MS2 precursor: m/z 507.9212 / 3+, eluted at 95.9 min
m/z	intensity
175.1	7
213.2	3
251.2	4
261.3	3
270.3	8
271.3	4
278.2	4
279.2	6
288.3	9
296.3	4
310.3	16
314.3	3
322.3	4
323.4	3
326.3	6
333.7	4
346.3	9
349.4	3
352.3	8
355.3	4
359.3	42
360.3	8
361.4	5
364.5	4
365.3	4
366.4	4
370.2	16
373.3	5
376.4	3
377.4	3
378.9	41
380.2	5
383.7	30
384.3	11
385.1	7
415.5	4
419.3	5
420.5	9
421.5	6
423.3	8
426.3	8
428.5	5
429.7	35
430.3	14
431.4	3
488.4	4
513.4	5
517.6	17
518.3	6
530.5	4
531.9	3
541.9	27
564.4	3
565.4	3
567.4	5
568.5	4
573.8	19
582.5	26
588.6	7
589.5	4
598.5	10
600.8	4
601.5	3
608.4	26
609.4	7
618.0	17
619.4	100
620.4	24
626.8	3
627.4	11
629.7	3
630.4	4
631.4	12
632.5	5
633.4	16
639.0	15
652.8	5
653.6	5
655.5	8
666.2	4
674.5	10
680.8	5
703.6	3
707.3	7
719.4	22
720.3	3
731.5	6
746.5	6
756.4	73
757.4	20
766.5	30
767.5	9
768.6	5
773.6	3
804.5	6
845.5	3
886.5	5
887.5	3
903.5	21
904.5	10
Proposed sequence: RLQDNEFMEALR (confident)
Mods: none; Monoisotopic mass: 1520.7406 Da; Precursor mass error: +0.8 ppm; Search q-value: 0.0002; Order taken from the database: R1-L2, Q3-D4, N5-E6
Peak labels: 175.1 y1; 288.3 y2; 359.3 y3; 488.4 y4; 619.4 y5; 310.3 y5^2; 766.5 y6; 383.7 y6^2; 626.8 y10^2; 513.4 b4; 756.4 b6; 378.9 b6^2; 903.5 b7; 582.5 b9^2; 618.0 b10^2 or y10-H2O^2; 674.5 b11^2 or y11-H2O^2; 360.3 y3 13C; 620.4 y5 13C; 757.4 b6 13C; 767.5 y6 13C; 904.5 b7 13C

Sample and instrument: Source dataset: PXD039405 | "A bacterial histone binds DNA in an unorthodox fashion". Sample conditions: organism: Bdellovibrio bacteriovorus; material: cells; extract: sucrose gradient top fraction (soluble cytosolic proteins); method: LTQ Orbitrap Velos, CID, 120 min stepped gradient. Cleaved with trypsin. Fragmentation mode: CID. Fragment m/z values are accurate only to about 0.5.